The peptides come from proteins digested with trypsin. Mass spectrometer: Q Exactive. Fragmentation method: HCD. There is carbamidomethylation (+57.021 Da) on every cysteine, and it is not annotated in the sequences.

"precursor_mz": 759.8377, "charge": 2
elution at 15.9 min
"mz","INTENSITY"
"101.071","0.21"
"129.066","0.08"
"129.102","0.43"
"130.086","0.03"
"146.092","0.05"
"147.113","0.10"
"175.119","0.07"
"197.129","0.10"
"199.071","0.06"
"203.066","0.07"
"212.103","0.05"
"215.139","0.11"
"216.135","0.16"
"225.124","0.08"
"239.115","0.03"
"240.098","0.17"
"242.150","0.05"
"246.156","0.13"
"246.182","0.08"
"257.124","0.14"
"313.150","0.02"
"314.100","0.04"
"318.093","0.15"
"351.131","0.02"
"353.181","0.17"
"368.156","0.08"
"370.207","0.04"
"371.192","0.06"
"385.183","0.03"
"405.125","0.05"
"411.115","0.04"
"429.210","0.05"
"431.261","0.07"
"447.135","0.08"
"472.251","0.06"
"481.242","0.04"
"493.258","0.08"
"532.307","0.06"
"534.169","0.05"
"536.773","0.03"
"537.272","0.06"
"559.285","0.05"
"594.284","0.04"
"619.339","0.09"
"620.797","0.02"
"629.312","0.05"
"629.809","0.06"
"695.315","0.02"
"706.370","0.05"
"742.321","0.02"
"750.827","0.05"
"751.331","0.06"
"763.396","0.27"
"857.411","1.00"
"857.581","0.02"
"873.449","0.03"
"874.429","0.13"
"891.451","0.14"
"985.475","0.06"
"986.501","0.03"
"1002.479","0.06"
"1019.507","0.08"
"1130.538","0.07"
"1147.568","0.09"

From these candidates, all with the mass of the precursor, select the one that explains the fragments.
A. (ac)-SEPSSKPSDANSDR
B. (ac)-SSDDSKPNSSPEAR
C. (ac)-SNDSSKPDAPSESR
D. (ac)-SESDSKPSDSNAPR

B fits best. Matched fragment ions of the b and y series: 2 for A, 12 for B, 4 for C and 2 for D.

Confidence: 0.99
Peak identities:
y1+ 175.12
b2-H2O+ 199.07
y2+ 246.16
b3-H2O+ 314.10
int(SDD) 318.09
int(SDDS) 405.13
y8++ 429.21
b4+ 447.14
y4+ 472.25
y9++ 493.26
b5+ 534.17
y10++ 536.77
y5+ 559.29
y11++ 594.28
y13++ 695.32
prec-H2O++ 750.83
prec-NH3++ 751.33
y8+ 857.41